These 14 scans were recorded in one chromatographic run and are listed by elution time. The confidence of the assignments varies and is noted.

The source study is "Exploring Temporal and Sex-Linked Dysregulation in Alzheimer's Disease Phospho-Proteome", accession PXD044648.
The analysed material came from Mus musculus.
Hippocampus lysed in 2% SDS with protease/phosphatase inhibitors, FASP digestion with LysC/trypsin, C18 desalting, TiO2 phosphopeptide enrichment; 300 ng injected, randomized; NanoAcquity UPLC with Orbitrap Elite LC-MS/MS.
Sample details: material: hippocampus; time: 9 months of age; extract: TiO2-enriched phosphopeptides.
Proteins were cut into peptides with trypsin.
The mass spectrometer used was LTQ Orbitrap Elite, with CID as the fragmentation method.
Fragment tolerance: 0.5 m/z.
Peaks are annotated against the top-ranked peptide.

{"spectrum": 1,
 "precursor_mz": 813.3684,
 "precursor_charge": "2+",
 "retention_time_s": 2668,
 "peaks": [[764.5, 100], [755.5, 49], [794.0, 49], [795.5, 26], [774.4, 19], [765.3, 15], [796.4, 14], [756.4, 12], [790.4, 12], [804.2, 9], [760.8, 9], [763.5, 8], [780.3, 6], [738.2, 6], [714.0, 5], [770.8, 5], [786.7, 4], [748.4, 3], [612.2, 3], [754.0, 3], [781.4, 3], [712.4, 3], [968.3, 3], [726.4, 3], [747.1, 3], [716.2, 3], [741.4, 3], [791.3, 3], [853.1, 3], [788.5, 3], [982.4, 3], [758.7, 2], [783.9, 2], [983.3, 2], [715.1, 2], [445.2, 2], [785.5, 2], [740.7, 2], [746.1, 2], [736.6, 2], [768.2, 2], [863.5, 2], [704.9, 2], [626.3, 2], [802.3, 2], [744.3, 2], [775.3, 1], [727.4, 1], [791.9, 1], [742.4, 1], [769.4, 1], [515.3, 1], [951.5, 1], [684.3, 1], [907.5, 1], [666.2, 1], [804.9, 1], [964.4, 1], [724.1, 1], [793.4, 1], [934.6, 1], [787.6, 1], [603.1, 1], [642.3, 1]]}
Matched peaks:
mz,ion
764.5,precursor-H3PO4^2+
804.2,precursor-H2O^2+
982.4,y9
Ranked matches:
  NSLETVGT[+79.9663]PDSGRGR | 45%
  NSLETVGTPDS[+79.9663]GRGR | 40%
  NS[+79.9663]LETVGTPDSGRGR | 5%
Same sequence; the site is what is uncertain.
Precursor neutral mass: 1624.722 Da

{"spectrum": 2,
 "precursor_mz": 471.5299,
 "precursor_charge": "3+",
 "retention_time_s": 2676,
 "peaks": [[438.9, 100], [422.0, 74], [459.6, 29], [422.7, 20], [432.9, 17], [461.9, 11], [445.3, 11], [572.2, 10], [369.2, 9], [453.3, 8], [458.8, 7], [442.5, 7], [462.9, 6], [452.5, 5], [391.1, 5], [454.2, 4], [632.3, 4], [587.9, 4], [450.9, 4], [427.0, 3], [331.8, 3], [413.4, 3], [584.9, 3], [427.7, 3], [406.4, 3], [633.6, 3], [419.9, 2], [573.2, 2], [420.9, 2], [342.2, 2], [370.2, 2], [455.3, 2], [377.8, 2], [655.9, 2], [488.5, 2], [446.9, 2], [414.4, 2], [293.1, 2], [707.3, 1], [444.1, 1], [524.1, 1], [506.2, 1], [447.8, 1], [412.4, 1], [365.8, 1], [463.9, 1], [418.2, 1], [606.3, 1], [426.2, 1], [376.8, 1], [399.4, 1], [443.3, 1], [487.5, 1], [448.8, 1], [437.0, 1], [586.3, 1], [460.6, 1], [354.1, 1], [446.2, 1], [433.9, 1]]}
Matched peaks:
mz,ion
438.9,precursor-H3PO4^3+
445.3,y7^2+
632.3,y5
587.9,y10^2+
584.9,b11-H3PO4^2+
342.2,b7-H3PO4^2+
Ranked matches:
  S[+79.9663]APTSPC[+57.0215]DQELK | 85%
  another sequence or form | 15%
Calculated mass: 1411.5691 Da
Mass error: -0.8 ppm
Matched intensity: 31%
Precursor neutral mass: 1411.568 Da

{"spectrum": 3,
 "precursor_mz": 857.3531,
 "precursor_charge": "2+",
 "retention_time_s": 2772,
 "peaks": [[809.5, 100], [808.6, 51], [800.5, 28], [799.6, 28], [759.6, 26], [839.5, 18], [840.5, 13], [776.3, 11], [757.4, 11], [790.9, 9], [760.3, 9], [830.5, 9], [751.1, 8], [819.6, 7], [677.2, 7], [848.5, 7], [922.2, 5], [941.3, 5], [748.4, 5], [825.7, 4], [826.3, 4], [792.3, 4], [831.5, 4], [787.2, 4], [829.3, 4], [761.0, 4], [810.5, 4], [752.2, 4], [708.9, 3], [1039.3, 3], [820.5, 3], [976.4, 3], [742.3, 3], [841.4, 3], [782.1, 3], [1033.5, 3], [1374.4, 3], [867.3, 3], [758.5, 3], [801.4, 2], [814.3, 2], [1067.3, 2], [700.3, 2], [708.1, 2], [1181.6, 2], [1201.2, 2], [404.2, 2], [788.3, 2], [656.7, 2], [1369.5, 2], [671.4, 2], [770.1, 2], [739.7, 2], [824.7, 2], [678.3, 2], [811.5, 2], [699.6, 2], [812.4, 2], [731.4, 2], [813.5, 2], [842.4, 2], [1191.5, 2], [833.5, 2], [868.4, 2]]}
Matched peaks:
mz,ion
808.6,precursor-H3PO4^2+
757.4,y14^2+
830.5,b9-NH3
848.5,precursor-H2O^2+
748.4,b8
831.5,b9-NH3 M+1
829.3,b9-H2O
867.3,y7
1067.3,y9
700.3,y6
1369.5,y12
868.4,y8-H3PO4
Ranked matches:
  SLSGSTNTVS[+79.9663]S[+79.9663]EGVTK | 70%
  SLSGSTNTVS[+79.9663]SEGVT[+79.9663]K | 15%
  another sequence or form | 15%
Same sequence; the site is what is uncertain.
Precursor neutral mass: 1712.692 Da

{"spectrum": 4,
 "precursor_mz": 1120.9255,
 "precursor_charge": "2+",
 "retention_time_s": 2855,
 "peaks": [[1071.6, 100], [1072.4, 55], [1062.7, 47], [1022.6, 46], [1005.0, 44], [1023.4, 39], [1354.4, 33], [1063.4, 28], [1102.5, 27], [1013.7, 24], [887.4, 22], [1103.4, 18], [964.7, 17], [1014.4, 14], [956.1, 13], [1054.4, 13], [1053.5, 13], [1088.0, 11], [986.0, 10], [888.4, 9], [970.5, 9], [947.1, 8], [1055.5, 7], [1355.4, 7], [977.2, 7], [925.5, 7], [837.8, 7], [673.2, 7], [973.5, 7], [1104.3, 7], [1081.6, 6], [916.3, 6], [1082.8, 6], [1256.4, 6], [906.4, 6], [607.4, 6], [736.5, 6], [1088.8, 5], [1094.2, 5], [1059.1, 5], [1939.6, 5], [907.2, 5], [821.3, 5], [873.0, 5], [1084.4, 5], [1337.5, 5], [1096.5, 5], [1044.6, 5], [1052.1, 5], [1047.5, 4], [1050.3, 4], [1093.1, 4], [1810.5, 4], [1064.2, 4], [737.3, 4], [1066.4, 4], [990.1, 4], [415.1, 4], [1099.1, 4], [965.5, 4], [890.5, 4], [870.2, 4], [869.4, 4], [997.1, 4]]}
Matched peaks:
mz,ion
1071.6,precursor-H3PO4^2+
1062.7,b19^2+
1005.0,b18-H2O^2+
1354.4,b12
1013.7,b19-H3PO4^2+ or b18^2+
887.4,y8
964.7,b18-H3PO4^2+
1053.5,b19-H2O^2+
986.0,y17^2+
888.4,y8 M+1
970.5,b17^2+
1355.4,b12 M+1
1256.4,b12-H3PO4
1939.6,b17
1084.4,b10-H3PO4
1337.5,b12-NH3
1810.5,b16
869.4,y8-H2O
Ranked matches:
  AAQS[+79.9663]PQQHS[+79.9663]SGDPTEEESPV | 55%
  AAQS[+79.9663]PQQHSS[+79.9663]GDPTEEESPV | 30%
  another sequence or form | 15%
Same sequence; the site is what is uncertain.
Precursor neutral mass: 2239.836 Da

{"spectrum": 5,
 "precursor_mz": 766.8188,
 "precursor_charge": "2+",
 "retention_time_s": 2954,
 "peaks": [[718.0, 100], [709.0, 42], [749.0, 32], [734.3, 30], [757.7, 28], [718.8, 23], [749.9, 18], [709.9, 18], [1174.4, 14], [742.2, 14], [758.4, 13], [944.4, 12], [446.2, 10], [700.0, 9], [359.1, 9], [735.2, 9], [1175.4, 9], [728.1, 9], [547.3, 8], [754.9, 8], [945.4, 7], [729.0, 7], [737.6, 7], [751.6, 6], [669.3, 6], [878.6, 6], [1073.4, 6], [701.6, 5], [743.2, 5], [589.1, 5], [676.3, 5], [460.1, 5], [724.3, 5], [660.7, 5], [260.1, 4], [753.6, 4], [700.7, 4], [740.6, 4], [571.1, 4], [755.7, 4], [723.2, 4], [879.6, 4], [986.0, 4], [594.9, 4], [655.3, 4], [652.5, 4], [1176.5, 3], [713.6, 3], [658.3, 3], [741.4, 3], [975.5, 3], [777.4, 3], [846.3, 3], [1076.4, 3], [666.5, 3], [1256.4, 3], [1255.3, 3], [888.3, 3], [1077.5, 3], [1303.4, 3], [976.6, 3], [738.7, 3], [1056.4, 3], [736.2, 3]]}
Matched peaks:
mz,ion
718.0,precursor-H3PO4^2+
757.7,precursor-H2O^2+
1174.4,y10 or b10
944.4,y8
446.2,y4
359.1,b3
728.1,a6
547.3,y5
945.4,y8 M+1
1073.4,y9
589.1,b5
676.3,y6
460.1,b4
660.7,y12-H3PO4^2+
260.1,y2
571.1,b5-H2O
975.5,y9-H3PO4
777.4,y7
846.3,y8-H3PO4
1256.4,b11-NH3
1255.3,b11-H2O
888.3,b8-H3PO4
1303.4,y11
1056.4,y9-NH3
Ranked matches:
  NDETES[+79.9663]TETSVLK | 98%
Calculated mass: 1531.6291 Da
Mass error: -3.9 ppm
Matched intensity: 43%
Precursor neutral mass: 1531.623 Da

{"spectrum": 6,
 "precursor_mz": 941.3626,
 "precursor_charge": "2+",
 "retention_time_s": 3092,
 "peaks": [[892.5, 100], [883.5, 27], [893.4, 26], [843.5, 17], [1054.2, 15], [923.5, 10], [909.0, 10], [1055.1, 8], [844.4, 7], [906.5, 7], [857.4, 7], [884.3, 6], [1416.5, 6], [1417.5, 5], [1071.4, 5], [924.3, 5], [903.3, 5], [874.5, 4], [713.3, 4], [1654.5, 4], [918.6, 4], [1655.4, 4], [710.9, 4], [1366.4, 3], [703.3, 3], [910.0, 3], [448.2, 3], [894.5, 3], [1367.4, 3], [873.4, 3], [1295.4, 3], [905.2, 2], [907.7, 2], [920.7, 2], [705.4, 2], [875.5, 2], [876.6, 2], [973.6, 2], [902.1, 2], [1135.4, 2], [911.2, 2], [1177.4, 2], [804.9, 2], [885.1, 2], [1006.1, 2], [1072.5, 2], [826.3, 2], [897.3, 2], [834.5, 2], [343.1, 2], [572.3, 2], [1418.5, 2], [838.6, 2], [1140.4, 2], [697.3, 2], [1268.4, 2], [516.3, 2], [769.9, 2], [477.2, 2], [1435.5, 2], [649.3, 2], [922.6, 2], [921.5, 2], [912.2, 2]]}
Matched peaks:
mz,ion
892.5,precursor-H3PO4^2+
1071.4,y10
713.3,b7-H3PO4
1366.4,y13
1367.4,y13 M+1
873.4,y8
1295.4,y12
973.6,y10-H3PO4
1135.4,b11-H3PO4
804.9,y15^2+
885.1,y16^2+
1072.5,y10 M+1
1140.4,y11-H3PO4
1268.4,y13-H3PO4
477.2,y4
1435.5,b14-H3PO4
649.3,y6
Ranked matches:
  IC[+57.0215]LEAGS[+79.9663]PTGS[+79.9663]GDQSSR | 90%
Calculated mass: 1880.7013 Da
Mass error: +5.0 ppm
Matched intensity: 37%
Precursor neutral mass: 1880.711 Da

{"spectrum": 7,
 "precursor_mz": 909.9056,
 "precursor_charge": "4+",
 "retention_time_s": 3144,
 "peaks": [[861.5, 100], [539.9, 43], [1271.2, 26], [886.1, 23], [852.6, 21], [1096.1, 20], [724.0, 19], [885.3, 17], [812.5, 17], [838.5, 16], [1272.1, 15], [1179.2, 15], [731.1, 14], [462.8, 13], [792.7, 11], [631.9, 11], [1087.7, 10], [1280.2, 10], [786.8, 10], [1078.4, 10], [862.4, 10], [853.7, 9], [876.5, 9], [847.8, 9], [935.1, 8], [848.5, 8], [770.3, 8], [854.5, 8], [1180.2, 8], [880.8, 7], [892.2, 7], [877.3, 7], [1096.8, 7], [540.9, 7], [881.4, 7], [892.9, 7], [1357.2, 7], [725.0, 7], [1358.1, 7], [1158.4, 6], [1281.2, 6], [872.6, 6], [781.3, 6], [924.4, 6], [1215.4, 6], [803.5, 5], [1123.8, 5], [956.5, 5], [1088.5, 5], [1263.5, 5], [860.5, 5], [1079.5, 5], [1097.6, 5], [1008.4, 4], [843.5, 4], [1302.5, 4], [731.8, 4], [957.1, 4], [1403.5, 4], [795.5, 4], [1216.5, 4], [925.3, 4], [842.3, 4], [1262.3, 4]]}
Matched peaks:
mz,ion
539.9,y12^2+
1271.2,b25-H2O^2+
886.1,b17-H3PO4^2+ or b26^3+
1096.1,b21^2+ or y25^2+
724.0,b12^2+ or y16^2+
885.3,y20^2+
1179.2,b23-H2O^2+
462.8,y10^2+
631.9,y14^2+
1280.2,b25^2+
1078.4,y12
935.1,b17^2+
770.3,y8
924.4,y10
1079.5,y12 M+1
731.8,b14-H3PO4^2+
925.3,y10 M+1
Ranked matches:
  RDSDMAS[+79.9663]HIQQPGGHGNPGPAPSPSPGPGPGPGASER | 40%
  RDS[+79.9663]DMASHIQQPGGHGNPGPAPSPSPGPGPGPGASER | 35%
  RDSDMASHIQQPGGHGNPGPAPS[+79.9663]PSPGPGPGPGASER | 10%
Same sequence; the site is what is uncertain.
Precursor neutral mass: 3635.593 Da

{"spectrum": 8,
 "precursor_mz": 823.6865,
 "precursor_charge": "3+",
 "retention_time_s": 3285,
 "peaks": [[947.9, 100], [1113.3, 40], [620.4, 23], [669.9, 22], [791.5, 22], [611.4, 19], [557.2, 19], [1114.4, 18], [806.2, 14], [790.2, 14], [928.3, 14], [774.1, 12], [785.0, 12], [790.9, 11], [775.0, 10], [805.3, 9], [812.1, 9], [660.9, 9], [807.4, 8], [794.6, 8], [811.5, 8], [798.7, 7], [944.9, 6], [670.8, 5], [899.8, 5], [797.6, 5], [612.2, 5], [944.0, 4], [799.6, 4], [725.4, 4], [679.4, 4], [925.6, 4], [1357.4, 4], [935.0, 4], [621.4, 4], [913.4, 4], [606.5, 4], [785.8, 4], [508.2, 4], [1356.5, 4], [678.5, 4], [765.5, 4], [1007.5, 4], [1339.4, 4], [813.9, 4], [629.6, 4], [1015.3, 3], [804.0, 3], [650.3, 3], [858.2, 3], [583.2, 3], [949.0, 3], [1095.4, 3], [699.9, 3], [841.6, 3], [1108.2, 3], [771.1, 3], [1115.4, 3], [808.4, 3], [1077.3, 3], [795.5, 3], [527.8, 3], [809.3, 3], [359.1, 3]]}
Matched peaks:
mz,ion
947.9,y18^2+
1113.3,y11
620.4,b11-H2O^2+ or b11-NH3^2+
669.9,y6 or b12-H2O^2+
557.2,y11^2+
1114.4,y11 M+1
806.2,b15^2+
774.1,b7-NH3
606.5,y12^2+
1356.5,b12
1015.3,y11-H3PO4
650.3,y13^2+
858.2,y8
583.2,y5
699.9,y14^2+
771.1,y7
Ranked matches:
  ETRTSSES[+79.9663]IVSVPASSTSGS[+79.9663]PSR | 60%
  ETRTSS[+79.9663]ESIVSVPASSTSGS[+79.9663]PSR | 5%
  ETRTS[+79.9663]SESIVSVPASSTSGS[+79.9663]PSR | 5%
  ETRTSSES[+79.9663]IVSVPASSTSGSPS[+79.9663]R | 5%
  another sequence or form | 25%
Same sequence; the site is what is uncertain.
Precursor neutral mass: 2468.038 Da

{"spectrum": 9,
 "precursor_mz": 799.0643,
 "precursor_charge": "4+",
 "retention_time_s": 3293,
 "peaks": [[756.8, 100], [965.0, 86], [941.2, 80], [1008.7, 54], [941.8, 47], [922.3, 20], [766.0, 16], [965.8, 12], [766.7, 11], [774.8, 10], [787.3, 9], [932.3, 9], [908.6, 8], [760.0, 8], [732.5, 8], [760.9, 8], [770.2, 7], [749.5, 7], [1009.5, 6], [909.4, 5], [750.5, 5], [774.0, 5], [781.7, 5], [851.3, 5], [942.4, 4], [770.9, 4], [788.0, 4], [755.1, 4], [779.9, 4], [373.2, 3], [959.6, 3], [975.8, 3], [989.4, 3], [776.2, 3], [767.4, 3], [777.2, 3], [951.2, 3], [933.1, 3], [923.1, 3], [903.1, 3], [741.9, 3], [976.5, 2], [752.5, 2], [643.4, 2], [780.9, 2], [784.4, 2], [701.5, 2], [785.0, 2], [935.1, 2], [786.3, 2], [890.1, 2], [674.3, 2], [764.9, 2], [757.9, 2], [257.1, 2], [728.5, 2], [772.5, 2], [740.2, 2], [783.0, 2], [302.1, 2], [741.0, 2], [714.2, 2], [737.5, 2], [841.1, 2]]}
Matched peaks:
mz,ion
756.8,y17^3+
965.0,y24^3+
941.2,y23^3+
1008.7,y25^3+
922.3,y22^3+
766.0,b15-H3PO4^2+
774.8,precursor-H3PO4^4+
932.3,y24-H3PO4^3+
908.6,y23-H3PO4^3+ or b10-H2O
373.2,b4
643.4,b7
Ranked matches:
  GLMAGGRPEGQYS[+79.9663]EDEDTDT[+79.9663]EEYREAK | 25%
  GLMAGGRPEGQYS[+79.9663]EDEDT[+79.9663]DTEEYREAK | 20%
  GLMAGGRPEGQYSEDEDT[+79.9663]DT[+79.9663]EEYREAK | 15%
  GLMAGGRPEGQYS[+79.9663]EDEDTDTEEY[+79.9663]REAK | 5%
  another sequence or form | 35%
Same sequence; the site is what is uncertain.
Precursor neutral mass: 3192.228 Da

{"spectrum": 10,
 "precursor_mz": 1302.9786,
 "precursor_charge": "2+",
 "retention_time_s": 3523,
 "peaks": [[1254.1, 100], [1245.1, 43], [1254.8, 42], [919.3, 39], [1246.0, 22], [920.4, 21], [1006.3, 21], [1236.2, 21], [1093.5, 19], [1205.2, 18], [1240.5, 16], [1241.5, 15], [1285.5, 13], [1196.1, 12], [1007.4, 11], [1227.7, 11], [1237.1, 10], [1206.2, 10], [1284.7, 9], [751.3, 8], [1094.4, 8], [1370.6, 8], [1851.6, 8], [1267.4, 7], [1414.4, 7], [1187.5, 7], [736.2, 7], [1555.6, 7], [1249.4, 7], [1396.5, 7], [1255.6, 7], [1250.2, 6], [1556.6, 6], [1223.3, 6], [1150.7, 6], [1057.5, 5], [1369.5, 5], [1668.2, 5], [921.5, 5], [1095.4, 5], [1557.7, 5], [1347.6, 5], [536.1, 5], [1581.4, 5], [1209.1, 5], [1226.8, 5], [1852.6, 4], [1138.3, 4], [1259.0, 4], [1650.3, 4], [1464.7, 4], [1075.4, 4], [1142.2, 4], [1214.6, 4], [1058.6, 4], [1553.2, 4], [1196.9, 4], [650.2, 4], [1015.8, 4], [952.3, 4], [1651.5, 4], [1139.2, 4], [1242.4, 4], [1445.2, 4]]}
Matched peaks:
mz,ion
1254.1,precursor-H3PO4^2+
919.3,y9
920.4,y9 M+1
1006.3,y10
1236.2,b10
1093.5,y11
1240.5,y12
1241.5,y12 M+1
1007.4,y10 M+1
1237.1,b10 M+1
751.3,y7
1094.4,y11 M+1
1851.6,y17
1267.4,b11-H3PO4
1414.4,b12-H3PO4
736.2,b6-H2O
1555.6,y15
1556.6,y15 M+1
1369.5,y13
536.1,y5
1581.4,b13-H2O
1852.6,y17 M+1
1138.3,b10-H3PO4
1075.4,y11-H2O
650.2,y6
952.3,b8-H3PO4
1139.2,b10-H3PO4 M+1
Ranked matches:
  ETC[+57.0215]S[+79.9663]PVS[+79.9663]EGEEFSSPATNTC[+57.0215]GAK | 90%
Calculated mass: 2603.9434 Da
Mass error: -0.3 ppm
Matched intensity: 54%
Precursor neutral mass: 2603.943 Da

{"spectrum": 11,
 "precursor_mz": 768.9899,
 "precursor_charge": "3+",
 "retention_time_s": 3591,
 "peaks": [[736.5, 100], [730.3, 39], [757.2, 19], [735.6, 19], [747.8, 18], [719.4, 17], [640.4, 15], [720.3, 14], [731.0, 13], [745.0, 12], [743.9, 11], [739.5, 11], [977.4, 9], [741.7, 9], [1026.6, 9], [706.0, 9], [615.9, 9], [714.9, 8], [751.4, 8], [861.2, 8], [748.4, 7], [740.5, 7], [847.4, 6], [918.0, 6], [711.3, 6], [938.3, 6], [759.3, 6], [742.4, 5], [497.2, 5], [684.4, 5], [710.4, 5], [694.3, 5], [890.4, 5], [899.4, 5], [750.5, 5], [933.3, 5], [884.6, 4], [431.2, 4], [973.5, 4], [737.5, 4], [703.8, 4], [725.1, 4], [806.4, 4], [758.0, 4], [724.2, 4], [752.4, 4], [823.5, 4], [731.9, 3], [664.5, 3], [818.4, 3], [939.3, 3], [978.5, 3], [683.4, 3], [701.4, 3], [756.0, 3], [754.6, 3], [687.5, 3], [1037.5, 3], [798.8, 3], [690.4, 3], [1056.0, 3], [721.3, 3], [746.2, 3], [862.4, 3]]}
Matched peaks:
mz,ion
736.5,precursor-H3PO4^3+
741.7,y13^2+
861.2,y7
918.0,b17-H3PO4^2+
684.4,y12^2+
710.4,b6
823.5,b7
1056.0,y18^2+
862.4,y7 M+1
Ranked matches:
  HGTDLWIDSM[+15.9949]NSAPSHS[+79.9663]PEK | 75%
  HGTDLWIDSM[+15.9949]NSAPS[+79.9663]HSPEK | 15%
Same sequence; the site is what is uncertain.
Precursor neutral mass: 2303.948 Da

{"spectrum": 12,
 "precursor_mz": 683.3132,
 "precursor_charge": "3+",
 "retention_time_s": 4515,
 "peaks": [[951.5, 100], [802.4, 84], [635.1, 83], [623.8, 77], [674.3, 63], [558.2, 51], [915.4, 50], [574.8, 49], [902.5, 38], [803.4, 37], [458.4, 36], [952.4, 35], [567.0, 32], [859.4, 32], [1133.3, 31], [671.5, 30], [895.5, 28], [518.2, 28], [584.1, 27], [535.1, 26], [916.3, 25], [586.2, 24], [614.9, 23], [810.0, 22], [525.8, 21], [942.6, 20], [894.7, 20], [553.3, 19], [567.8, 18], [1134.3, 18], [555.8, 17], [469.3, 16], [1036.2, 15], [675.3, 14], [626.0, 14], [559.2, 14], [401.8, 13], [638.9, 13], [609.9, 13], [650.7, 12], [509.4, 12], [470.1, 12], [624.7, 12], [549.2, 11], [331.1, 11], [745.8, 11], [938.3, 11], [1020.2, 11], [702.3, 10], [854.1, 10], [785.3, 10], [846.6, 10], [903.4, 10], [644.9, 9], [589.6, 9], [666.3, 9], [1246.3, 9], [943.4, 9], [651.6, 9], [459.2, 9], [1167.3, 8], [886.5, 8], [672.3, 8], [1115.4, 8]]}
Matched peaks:
mz,ion
951.5,b16^2+
802.4,y7
623.8,b10^2+
674.3,y6
558.2,y10^2+
915.4,y8
574.8,b10-H3PO4^2+
902.5,b16-H3PO4^2+
803.4,y7 M+1
458.4,y8^2+
567.0,b9^2+
859.4,b14^2+
1133.3,b9
518.2,b9-H3PO4^2+
916.3,y8 M+1
614.9,b10-H2O^2+
810.0,b13^2+
894.7,b15^2+
1134.3,b9 M+1
675.3,y6 M+1
401.8,y7^2+
638.9,b11-H3PO4^2+
650.7,precursor-H3PO4^3+
331.1,y3
1020.2,b8
785.3,y7-NH3
1246.3,b10
Ranked matches:
  KET[+79.9663]S[+79.9663]PETSLIQDEVALK | 40%
  KETS[+79.9663]PET[+79.9663]SLIQDEVALK | 25%
  KETS[+79.9663]PETS[+79.9663]LIQDEVALK | 20%
  KETSPET[+79.9663]S[+79.9663]LIQDEVALK | 5%
Same sequence; the site is what is uncertain.
Precursor neutral mass: 2046.918 Da

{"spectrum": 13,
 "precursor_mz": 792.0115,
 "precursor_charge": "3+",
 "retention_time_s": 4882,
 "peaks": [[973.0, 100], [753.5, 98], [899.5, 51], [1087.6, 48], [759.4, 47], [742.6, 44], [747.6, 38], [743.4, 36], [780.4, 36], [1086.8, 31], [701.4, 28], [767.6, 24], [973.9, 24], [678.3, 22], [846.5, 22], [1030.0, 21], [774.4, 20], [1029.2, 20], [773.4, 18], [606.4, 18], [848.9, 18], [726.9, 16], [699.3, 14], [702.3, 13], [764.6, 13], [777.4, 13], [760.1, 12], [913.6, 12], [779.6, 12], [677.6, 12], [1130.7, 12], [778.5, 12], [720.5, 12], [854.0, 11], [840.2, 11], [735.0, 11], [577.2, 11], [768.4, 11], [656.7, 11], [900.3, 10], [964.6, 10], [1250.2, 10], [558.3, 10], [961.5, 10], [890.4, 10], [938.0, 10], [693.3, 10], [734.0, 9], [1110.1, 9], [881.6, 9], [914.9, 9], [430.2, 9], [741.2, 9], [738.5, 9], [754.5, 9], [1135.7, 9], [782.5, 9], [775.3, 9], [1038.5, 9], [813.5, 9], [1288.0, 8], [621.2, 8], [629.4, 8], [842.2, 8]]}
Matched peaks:
mz,ion
973.0,y17^2+
899.5,y16^2+
759.4,precursor-H3PO4^3+
742.6,y13^2+
1086.8,y19^2+
678.3,b6
848.9,y15^2+
699.3,y12^2+
777.4,b7
1130.7,y20^2+
577.2,b5
890.4,b8
430.2,b4
621.2,y11^2+
Ranked matches:
  NSDLFTVLSRSSS[+79.9663]PDLS[+79.9663]SSSK | 20%
  NSDLFTVLSRSSS[+79.9663]PDLSS[+79.9663]SSK | 15%
  NSDLFTVLSRSSS[+79.9663]PDLSSSS[+79.9663]K | 10%
  NSDLFTVLSRSSS[+79.9663]PDLSSS[+79.9663]SK | 10%
  another sequence or form | 45%
Same sequence; the site is what is uncertain.
Precursor neutral mass: 2373.013 Da

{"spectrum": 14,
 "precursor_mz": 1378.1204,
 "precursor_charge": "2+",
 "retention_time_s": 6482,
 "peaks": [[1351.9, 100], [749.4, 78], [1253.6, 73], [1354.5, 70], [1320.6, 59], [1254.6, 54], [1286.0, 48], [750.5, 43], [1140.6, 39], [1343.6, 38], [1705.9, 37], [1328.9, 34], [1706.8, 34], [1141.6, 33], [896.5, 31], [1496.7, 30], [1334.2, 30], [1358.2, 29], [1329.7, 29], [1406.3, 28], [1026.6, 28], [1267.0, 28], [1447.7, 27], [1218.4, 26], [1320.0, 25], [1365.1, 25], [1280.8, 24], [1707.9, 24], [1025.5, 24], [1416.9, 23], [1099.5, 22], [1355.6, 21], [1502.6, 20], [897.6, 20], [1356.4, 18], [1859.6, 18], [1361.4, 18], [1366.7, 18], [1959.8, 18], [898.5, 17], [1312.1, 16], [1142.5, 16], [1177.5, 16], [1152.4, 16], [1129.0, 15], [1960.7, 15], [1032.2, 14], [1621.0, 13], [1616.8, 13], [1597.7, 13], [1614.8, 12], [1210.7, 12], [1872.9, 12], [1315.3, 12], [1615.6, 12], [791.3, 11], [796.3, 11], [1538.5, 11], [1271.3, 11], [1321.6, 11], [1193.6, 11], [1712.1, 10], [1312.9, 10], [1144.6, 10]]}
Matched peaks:
mz,ion
749.4,y7
1253.6,y11
1254.6,y11 M+1
750.5,y7 M+1
1140.6,y10
1705.9,y15
1328.9,precursor-H3PO4^2+
1706.8,y15 M+1
1141.6,y10 M+1
896.5,y8
1025.5,y9
1502.6,b13
897.6,y8 M+1
1366.7,y12
1959.8,y17
1960.7,y17 M+1
1597.7,b14-H2O
1872.9,y16
796.3,b7
Ranked matches:
  ESETFSDSS[+79.9663]PIEIIDEFPTFVSAK | 75%
  ESETFSDS[+79.9663]SPIEIIDEFPTFVSAK | 5%
  another sequence or form | 20%
Same sequence; the site is what is uncertain.
Precursor neutral mass: 2754.226 Da